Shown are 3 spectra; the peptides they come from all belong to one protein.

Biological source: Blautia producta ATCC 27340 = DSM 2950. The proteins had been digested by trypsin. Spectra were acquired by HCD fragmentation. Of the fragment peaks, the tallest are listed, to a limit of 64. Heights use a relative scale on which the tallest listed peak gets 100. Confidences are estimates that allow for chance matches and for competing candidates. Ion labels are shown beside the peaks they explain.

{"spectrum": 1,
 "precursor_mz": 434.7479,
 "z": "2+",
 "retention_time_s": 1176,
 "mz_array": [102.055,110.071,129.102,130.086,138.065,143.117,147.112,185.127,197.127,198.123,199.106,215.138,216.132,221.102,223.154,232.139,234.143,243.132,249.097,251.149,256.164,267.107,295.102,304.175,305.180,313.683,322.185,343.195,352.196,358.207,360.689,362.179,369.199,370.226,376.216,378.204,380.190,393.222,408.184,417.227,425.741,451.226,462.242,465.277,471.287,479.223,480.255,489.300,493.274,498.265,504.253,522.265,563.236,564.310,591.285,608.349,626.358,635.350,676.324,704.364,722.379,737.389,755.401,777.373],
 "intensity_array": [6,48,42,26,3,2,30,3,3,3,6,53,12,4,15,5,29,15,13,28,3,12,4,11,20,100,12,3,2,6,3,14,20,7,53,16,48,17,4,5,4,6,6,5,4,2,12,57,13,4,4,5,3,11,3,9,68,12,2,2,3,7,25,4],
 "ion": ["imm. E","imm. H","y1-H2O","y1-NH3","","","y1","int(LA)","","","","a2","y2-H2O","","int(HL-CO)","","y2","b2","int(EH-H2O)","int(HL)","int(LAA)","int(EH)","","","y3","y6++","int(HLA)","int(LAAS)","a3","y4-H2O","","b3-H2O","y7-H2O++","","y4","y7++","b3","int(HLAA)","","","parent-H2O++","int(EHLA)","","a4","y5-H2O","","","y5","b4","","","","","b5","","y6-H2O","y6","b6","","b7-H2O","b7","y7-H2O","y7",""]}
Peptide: LEHLAASK, near certain

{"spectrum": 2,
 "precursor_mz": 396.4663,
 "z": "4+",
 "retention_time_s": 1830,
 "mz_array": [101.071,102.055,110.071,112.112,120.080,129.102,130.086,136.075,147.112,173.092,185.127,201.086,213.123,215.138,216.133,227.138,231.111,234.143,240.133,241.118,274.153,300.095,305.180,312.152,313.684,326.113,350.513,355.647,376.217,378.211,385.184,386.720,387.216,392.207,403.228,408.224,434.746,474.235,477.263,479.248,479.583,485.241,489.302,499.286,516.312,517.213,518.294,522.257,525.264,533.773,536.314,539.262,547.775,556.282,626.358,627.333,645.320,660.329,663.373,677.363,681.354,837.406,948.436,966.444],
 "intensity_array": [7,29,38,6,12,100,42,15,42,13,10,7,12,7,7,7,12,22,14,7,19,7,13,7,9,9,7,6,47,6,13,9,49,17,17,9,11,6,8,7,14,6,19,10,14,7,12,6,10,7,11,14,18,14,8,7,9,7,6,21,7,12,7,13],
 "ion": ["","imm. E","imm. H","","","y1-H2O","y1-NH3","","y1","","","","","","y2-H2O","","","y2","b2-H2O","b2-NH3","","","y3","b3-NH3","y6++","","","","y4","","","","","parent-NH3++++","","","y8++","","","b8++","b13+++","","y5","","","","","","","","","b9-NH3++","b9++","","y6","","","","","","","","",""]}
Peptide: KEAEEKLEHLAASK, near certain

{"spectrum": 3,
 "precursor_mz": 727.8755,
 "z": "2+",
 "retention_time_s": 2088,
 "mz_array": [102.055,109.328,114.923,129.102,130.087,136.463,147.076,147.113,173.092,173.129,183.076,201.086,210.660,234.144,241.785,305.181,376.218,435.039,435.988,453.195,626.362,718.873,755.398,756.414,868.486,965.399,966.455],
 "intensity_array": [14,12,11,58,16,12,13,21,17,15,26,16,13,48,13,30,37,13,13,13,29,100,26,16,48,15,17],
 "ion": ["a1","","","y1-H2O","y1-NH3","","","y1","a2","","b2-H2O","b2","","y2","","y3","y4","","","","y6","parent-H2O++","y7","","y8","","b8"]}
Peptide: EAEEKLEHLAASK, near certain

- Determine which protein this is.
  V-type ATP synthase subunit F (GXM18_12040, A0ABX6J807).

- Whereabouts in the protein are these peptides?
  KEAEEKLEHLAASK (30-43), EAEEKLEHLAASK (31-43), LEHLAASK (36-43).

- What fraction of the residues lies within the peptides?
  Covered residues: 14/106 (13%).